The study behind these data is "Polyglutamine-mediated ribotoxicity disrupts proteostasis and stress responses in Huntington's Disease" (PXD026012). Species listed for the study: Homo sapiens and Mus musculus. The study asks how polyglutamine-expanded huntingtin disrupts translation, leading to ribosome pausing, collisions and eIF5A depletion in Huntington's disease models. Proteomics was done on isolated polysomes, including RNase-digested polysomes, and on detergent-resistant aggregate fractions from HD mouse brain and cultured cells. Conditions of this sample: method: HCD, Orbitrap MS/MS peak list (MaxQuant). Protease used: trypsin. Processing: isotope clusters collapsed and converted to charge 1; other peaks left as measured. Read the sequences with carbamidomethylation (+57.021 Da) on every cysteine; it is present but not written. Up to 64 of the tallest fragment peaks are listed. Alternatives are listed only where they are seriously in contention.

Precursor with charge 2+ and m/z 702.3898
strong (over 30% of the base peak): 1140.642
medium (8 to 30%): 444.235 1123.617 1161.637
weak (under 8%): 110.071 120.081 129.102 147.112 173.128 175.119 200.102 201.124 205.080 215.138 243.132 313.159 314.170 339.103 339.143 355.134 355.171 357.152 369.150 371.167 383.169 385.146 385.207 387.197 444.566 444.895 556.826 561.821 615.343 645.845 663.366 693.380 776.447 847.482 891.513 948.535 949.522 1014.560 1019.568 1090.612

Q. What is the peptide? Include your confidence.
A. LEAAATALATKSEK
ID confidence: high, 99%

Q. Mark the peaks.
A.
y1: 147.112
y6: 663.366
y7: 776.447
y8: 847.482
y9: 948.535
y10: 1019.568
y11: 1090.612
y12: 1161.637
y13++: 645.845
b2: 243.132
b3: 314.170
b4: 385.207
y1-H2O: 129.102
a2: 215.138
parent-H2O++: 693.380

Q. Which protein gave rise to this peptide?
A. Large ribosomal subunit protein uL4 (Rpl4, Q9D8E6, Mus musculus), residues 354 to 367.

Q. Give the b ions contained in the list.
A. b2, b3 and b4.

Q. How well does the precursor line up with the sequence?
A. Theoretical m/z = 702.3907, thus error = -1.2 ppm.

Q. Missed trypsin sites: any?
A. 1 in total, after K11.